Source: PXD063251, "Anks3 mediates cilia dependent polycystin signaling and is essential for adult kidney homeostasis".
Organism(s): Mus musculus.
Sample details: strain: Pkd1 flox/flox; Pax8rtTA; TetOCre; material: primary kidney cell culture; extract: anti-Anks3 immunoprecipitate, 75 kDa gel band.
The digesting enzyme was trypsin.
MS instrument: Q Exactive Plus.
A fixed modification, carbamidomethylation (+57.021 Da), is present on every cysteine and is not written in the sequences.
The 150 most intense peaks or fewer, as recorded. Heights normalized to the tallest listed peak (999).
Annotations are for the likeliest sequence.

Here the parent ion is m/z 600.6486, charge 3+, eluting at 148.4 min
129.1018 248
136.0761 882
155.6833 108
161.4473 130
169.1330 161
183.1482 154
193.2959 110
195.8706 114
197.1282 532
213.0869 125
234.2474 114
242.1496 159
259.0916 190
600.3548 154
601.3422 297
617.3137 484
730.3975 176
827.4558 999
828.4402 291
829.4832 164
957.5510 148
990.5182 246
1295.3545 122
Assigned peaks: 617.3137 is y4; 730.3975 is y5; 827.4558 is y6; 990.5182 is y7; 259.0916 is b2; 169.1330 is internal PV-CO; 197.1282 is internal PV; 242.1496 is internal LQ; 136.0761 is Y immonium
Putative peptide: EEIPVLEYPLQQWR - 90%
PTMs: none
Precursor error: -0.8 ppm
Intensity explained: 63%
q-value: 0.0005
Protein match: Peroxisomal acyl-coenzyme A oxidase 3 (Acox3, Q9EPL9)
Organism: Mus musculus